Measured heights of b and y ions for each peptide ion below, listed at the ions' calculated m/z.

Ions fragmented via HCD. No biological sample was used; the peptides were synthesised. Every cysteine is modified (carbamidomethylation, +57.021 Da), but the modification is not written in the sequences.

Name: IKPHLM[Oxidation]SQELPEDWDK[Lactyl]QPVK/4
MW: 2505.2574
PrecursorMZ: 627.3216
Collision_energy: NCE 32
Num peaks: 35
147.113 100 y1
236.150 2 y4^2
242.186 22 b2
246.181 8 y2
336.208 9 y5^2
343.234 95 y3
393.721 7 y6^2
412.228 5 b7^2
471.293 10 y4
476.258 27 b8^2
486.761 11 y7^2
512.257 1 b13^3
540.779 65 b9^2
597.321 33 b10^2
645.847 15 b11^2
657.322 12 y10^2
671.409 33 y5
679.331 2 b16^3
710.369 3 b12^2
713.864 1 y11^2
723.349 6 y17^3
736.417 4 b6
767.882 22 b13^2
786.436 56 y6
823.449 1 b7
918.435 7 b15^2
951.508 5 b8
972.515 30 y7
1080.551 22 b9
1082.523 2 b17^2
1087.542 17 y8
1193.635 19 b10
1216.584 12 y9
1313.637 6 y10
1419.730 3 b12

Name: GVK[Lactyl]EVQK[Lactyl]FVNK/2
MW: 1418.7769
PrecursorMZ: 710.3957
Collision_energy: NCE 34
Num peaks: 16
147.113 32 y1
157.097 17 b2
261.156 59 y2
357.213 72 b3
360.224 23 y3
486.256 15 b4
507.293 45 y4
585.324 7 b5
632.351 10 y9^2
637.343 5 b10^2
707.409 41 y5
835.467 39 y6
913.499 3 b7
934.536 65 y7
1063.578 100 y8
1263.694 24 y9

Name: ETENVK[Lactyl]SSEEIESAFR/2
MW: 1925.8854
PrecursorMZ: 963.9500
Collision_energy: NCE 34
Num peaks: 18
175.119 14 y1
231.098 8 b2
322.187 5 y2
360.140 4 b3
393.224 6 y3
474.183 9 b4
480.257 20 y4
573.251 7 b5
609.299 13 y5
722.383 13 y6
773.368 2 b6
851.426 14 y7
980.468 13 y8
1067.500 36 y9
1154.532 100 y10
1354.649 90 y11
1453.717 14 y12
1567.760 7 y13

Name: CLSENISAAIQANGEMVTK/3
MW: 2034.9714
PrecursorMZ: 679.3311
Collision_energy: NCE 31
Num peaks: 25
147.113 58 y1
248.160 65 y2
274.122 26 b2
304.160 5 y5^2
347.229 43 y3
361.154 11 b3
478.269 30 y4
490.197 10 b4
545.782 3 y10^2
604.240 54 b5
607.312 5 y5
664.333 24 y6
717.324 33 b6
778.376 67 y7
804.356 7 b7
849.413 100 y8
875.393 18 b8
946.430 35 b9
977.472 49 y9
1059.514 3 b10
1090.556 22 y10
1161.593 11 y11
1232.630 3 y12
1258.610 10 b12
1319.662 6 y13

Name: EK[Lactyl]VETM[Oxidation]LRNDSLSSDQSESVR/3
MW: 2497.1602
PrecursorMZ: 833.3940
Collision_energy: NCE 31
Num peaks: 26
175.119 38 y1
274.187 1 y2
330.166 9 b2
353.180 2 y6^2
403.684 1 b6^2
429.234 48 b3
490.262 1 y4
538.276 2 b8^2
554.267 7 y10^2
558.277 1 b4
655.297 9 y12^2
705.353 18 y6
712.318 10 y13^2
790.369 2 y14^2
820.380 12 y7
846.911 1 y15^2
907.412 40 y8
919.444 2 b7
920.429 1 y16^2
970.953 1 y17^2
994.444 100 y9
1107.528 38 y10
1194.560 5 y11
1304.615 2 b10
1423.630 14 y13
1591.763 1 b13

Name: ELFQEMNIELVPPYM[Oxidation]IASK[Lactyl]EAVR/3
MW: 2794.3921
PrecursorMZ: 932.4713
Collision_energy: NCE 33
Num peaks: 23
175.119 17 y1
243.134 7 b2
274.187 2 y2
345.224 5 y3
474.267 2 y4
518.261 4 b4
647.304 14 b5
674.383 4 y5
676.848 9 y11^2
725.374 100 y12^2
761.415 13 y6
778.344 2 b6
832.452 23 y7
892.387 10 b7
945.536 16 y8
1005.471 10 b8
1092.572 4 y9
1134.514 7 b9
1247.598 4 b10
1255.635 4 y10
1333.682 2 y22^2
1352.688 7 y11
1449.741 22 y12

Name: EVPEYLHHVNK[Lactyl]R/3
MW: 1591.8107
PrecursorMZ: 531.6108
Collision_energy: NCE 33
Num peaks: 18
175.119 19 y1
229.118 14 b2
363.206 32 y5^2
375.235 3 y2
431.736 37 y6^2
488.278 12 y7^2
489.278 31 y3
503.243 8 b8^2
569.809 54 y8^2
588.346 49 y4
634.331 54 y9^2
682.857 100 y10^2
725.405 74 y5
731.361 1 b6
862.464 46 y6
975.548 11 y7
1138.612 6 y8
1267.654 2 y9

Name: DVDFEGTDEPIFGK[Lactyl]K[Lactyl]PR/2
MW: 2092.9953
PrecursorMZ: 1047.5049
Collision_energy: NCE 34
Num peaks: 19
175.119 16 y1
215.103 24 b2
272.172 28 y2
330.130 43 b3
472.288 20 y3
477.198 5 b4
606.241 4 b5
663.262 1 b6
672.404 6 y4
729.425 39 y5
876.494 33 y6
989.578 7 y7
1086.631 100 y8
1215.673 30 y9
1330.700 21 y10
1431.748 8 y11
1488.769 34 y12
1617.812 8 y13
1764.880 2 y14

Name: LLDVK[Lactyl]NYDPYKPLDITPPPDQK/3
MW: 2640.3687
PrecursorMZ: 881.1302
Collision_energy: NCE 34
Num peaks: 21
147.113 17 y1
227.175 17 b2
244.129 5 y4^2
275.171 8 y2
341.182 17 y6^2
342.202 36 b3
390.198 3 y3
487.251 10 y4
584.304 37 y5
674.877 5 y12^2
681.357 100 y6
782.404 14 y7
804.935 6 y14^2
862.449 4 y15^2
895.488 4 y8
1001.002 8 y17^2
1010.515 7 y9
1101.060 6 y18^2
1208.108 7 y20^2
1220.652 29 y11
1608.863 5 y14

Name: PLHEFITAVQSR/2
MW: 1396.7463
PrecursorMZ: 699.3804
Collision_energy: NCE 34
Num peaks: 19
175.119 32 y1
211.144 3 b2
262.151 4 y2
348.203 22 b3
390.210 5 y3
477.246 16 b4
489.278 6 y4
560.315 17 y5
594.312 47 y10^2
624.314 13 b5
650.854 4 y11^2
661.363 43 y6
737.398 5 b6
774.447 44 y7
909.483 3 b8
921.515 100 y8
1050.558 98 y9
1187.617 22 y10
1300.701 4 y11

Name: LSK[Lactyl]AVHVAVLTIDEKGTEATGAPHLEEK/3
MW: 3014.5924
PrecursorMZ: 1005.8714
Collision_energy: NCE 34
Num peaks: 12
147.113 100 y1
201.123 31 b2
401.239 29 b3
412.219 12 y7^2
472.277 45 b4
752.394 21 y6
823.431 16 y7
1052.537 40 y10
1069.552 16 y20^2
1105.071 15 y21^2
1154.605 22 y22^2
1282.627 23 y12

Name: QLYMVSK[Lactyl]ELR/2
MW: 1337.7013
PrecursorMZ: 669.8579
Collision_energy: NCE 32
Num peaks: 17
175.119 22 y1
242.150 33 b2
288.203 20 y2
352.701 1 y5^2
402.235 2 y6^2
405.213 23 b3
417.246 9 y3
536.254 3 b4
549.287 2 y8^2
617.362 12 y4
635.322 1 b5
704.394 94 y5
803.462 69 y6
934.503 63 y7
1097.566 100 y8
1164.597 1 b9
1210.650 7 y9